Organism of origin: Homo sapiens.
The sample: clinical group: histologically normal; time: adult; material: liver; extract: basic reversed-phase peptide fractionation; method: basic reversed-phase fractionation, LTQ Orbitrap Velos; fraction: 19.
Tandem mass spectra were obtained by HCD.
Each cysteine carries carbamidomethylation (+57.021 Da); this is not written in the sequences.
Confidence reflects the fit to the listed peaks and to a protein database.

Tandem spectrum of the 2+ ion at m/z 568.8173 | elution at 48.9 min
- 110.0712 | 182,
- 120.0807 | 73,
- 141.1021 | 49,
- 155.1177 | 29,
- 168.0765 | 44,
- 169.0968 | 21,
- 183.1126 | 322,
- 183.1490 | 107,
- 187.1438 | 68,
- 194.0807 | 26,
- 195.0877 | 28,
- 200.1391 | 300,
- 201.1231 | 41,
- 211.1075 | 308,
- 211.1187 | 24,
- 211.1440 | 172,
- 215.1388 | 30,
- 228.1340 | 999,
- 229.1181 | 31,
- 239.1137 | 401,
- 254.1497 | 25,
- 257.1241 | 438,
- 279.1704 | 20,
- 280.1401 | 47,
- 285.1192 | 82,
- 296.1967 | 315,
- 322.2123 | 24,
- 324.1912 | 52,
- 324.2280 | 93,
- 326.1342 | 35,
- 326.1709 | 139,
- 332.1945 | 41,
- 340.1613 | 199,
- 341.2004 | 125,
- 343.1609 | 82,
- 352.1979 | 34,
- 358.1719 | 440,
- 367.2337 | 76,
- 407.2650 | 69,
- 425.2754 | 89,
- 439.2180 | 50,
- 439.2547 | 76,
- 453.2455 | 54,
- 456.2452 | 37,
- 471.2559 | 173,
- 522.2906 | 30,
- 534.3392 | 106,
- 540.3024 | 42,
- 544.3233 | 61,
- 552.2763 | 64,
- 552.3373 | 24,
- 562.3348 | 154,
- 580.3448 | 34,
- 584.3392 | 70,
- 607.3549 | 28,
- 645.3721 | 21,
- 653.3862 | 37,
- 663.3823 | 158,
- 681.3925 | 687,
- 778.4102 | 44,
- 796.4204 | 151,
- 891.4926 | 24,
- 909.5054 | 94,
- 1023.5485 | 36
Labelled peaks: 257.1241 y2, 358.1719 y3, 471.2559 y4, 584.3392 y5, 681.3925 y6, 341.2004 y6^2, 796.4204 y7, 909.5054 y8, 1023.5485 y9, 228.1340 b2, 456.2452 b4, 239.1137 y2-H2O, 340.1613 y3-H2O, 453.2455 y4-H2O, 663.3823 y6-H2O, 332.1945 y6-H2O^2, 778.4102 y7-H2O, 891.4926 y8-H2O, 211.1075 b2-NH3, 324.1912 b3-NH3, 439.2180 b4-NH3, 200.1391 a2, 183.1490 int PL-CO, 187.1438 int IT-CO, 201.1231 int LD-CO, 211.1440 int PL, 215.1388 int IT, 229.1181 int LD, 324.2280 int PLI, 326.1709 int LDP, 343.1609 int NLD, 352.1979 int ITH, 425.2754 int PLIT, 439.2547 int LDPL, 562.3348 int PLITH, 110.0712 H immonium
Candidates:
#1 LNLDPLITHT - 0.99
PTMs: none | Formula: C51H85N13O16 | Calculated monoisotopic mass: 1135.6237 Da | Matched intensity: 78% | Backbone bonds with an ion: 8 of 9 | Source protein: Alcohol dehydrogenase 6 (ADH6, P28332) | Residues: 341-350 | Taxon: Homo sapiens | Measured neutral mass: 1135.620 Da | Residues the ladder does not order: H9-T10